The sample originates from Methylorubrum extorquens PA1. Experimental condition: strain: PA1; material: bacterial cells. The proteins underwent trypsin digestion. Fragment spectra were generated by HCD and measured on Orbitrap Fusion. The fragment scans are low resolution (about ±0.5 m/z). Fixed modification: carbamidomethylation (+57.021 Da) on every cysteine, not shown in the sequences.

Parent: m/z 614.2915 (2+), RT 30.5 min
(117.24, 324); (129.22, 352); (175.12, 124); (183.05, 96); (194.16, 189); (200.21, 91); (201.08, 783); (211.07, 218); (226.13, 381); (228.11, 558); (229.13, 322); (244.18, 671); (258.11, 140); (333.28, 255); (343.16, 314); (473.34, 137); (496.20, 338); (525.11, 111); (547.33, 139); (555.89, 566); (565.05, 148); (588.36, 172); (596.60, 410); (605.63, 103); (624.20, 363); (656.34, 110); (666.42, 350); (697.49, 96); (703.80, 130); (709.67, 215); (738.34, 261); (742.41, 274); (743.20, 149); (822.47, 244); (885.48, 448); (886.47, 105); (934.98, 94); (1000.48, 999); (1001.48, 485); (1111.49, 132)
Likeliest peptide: VQDFNQYGTR
ID confidence: 99%
PTMs: none
Elemental formula: C53H78N16O18
Theoretical neutral mass: 1226.5680 Da
Mass error: +0.4 ppm
Backbone bonds with an ion: 8 of 9
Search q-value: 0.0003
Measured neutral mass: 1226.568 Da
Fragment assignments:
- y1, 175.12
- y3, 333.28
- y4, 496.20
- y5, 624.20
- y6, 738.34
- y7, 885.48
- y8, 1000.48
- y9²⁺, 565.05
- b2, 228.11
- b3, 343.16
- y2-H2O, 258.11
- y9-NH3, 1111.49
- b2-NH3, 211.07
- b4-NH3, 473.34
- a2, 200.21
- y7 M+1, 886.47
- y8 M+1, 1001.48